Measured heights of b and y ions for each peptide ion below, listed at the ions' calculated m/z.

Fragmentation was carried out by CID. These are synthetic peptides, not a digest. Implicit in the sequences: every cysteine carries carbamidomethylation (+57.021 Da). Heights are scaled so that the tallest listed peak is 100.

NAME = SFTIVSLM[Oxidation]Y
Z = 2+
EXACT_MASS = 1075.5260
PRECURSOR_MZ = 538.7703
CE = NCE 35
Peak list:
peak(182.081, 23) = y1
peak(235.108, 1) = b2
peak(329.117, 8) = y2
peak(336.155, 2) = b3
peak(442.201, 5) = y3
peak(449.239, 13) = b4
peak(529.233, 100) = y4
peak(548.308, 16) = b5
peak(628.301, 8) = y5
peak(635.340, 7) = b6
peak(741.385, 1) = y6
peak(748.424, 3) = b7
peak(842.433, 2) = y7
peak(895.459, 33) = b8

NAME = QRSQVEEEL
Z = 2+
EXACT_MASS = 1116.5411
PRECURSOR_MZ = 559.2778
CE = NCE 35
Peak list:
peak(250.632, 1) = b4^2
peak(261.145, 5) = y2
peak(285.167, 5) = b2
peak(300.167, 1) = b5^2
peak(364.688, 2) = b6^2
peak(372.199, 6) = b3
peak(390.187, 7) = y3
peak(429.209, 7) = b7^2
peak(493.731, 100) = b8^2
peak(495.249, 1) = y8^2
peak(500.258, 5) = b4
peak(519.230, 12) = y4
peak(599.326, 21) = b5
peak(618.298, 4) = y5
peak(728.369, 17) = b6
peak(746.357, 1) = y6
peak(833.389, 5) = y7
peak(857.411, 24) = b7
peak(986.454, 7) = b8
peak(989.490, 1) = y8

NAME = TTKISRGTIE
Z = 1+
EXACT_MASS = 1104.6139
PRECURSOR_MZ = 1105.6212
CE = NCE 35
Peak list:
peak(331.198, 1) = b3
peak(362.192, 1) = y3
peak(419.214, 1) = y4
peak(444.282, 13) = b4
peak(531.314, 6) = b5
peak(575.315, 5) = y5
peak(662.347, 14) = y6
peak(687.415, 63) = b6
peak(744.436, 4) = b7
peak(775.431, 11) = y7
peak(845.484, 16) = b8
peak(903.526, 12) = y8
peak(958.568, 100) = b9
peak(1004.573, 9) = y9

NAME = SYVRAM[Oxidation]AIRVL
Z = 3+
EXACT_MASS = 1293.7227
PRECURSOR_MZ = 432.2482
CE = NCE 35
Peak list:
peak(194.139, 1) = y3^2
peak(231.170, 1) = y2
peak(250.681, 2) = y4^2
peak(251.103, 37) = b2
peak(253.640, 3) = b4^2
peak(286.200, 1) = y5^2
peak(289.158, 1) = b5^2
peak(350.171, 3) = b3
peak(359.718, 1) = y6^2
peak(387.271, 2) = y3
peak(398.195, 1) = b7^2
peak(454.737, 1) = b8^2
peak(500.355, 3) = y4
peak(506.272, 1) = b4
peak(522.821, 100) = y9^2
peak(532.787, 1) = b9^2
peak(571.393, 6) = y5
peak(577.309, 1) = b5
peak(582.321, 3) = b10^2
peak(604.353, 11) = y10^2
peak(718.428, 1) = y6
peak(724.345, 1) = b6
peak(789.465, 1) = y7
peak(795.382, 1) = b7